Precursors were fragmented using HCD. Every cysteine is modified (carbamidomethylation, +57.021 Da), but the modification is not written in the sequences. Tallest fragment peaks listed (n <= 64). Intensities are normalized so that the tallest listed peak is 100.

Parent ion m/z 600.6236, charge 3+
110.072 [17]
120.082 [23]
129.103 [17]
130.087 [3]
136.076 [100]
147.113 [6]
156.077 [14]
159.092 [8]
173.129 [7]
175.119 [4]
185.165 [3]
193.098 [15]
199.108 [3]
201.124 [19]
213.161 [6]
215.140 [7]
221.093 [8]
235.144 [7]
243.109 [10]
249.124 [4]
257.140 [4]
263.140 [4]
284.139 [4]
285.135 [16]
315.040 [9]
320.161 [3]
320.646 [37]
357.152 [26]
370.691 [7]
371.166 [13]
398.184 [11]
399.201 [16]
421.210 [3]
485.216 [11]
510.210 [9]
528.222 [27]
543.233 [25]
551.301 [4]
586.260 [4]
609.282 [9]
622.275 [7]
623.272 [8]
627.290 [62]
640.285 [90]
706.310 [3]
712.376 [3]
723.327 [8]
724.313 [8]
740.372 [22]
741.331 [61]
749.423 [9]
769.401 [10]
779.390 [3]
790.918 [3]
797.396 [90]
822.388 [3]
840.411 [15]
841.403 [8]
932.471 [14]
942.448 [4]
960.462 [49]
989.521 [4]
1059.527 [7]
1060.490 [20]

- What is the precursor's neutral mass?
  Take the m/z, subtract 1.00728, multiply what remains by 3, and you get 1798.849 Da.

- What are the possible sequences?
  - HFAGDVLGYVTPWNSH (confidence 0.99)

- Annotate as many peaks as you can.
  * 136.076 = Imm-Y
* 797.396 = b8
* 640.285 = y5
* 627.290 = b6
* 741.331 = y6
* 960.462 = b9
* 320.646 = y5++
* 528.222 = b5
* 357.152 = y3
* 543.233 = y4
* 120.082 = Imm-F
* 740.372 = b7
* 1060.490 = y9
* 201.124 = int. VT
* 110.072 = Imm-H
* 285.135 = b2
* 399.201 = b8++
* 193.098 = int. GY-CO
* 156.077 = y1
* 371.166 = y6++
* 398.184 = int. PWN
* 485.216 = int. PWNS
* 769.401 = a8
* 243.109 = y2
* 510.210 = b5-H2O
* 609.282 = b6-H2O
* 723.327 = y6-H2O
* 221.093 = int. GY
* 724.313 = y6-NH3
* 159.092 = Imm-W
* 622.275 = y5-H2O
* 370.691 = b7++
* 1059.527 = b10
* 235.144 = int. YV-CO
* 173.129 = int. VT-CO
* 213.161 = int. VL
* 257.140 = a2
* 942.448 = b9-H2O
* 263.140 = int. YV
* 284.139 = int. PW
* 185.165 = int. VL-CO
* 822.388 = y7-H2O
* 320.161 = int. GYV
* 199.108 = int. TP
* 712.376 = a7
* 421.210 = int. GYVT

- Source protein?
  Chitinase domain-containing protein 1 (CHID1, Q9BWS9), residues 76 to 91.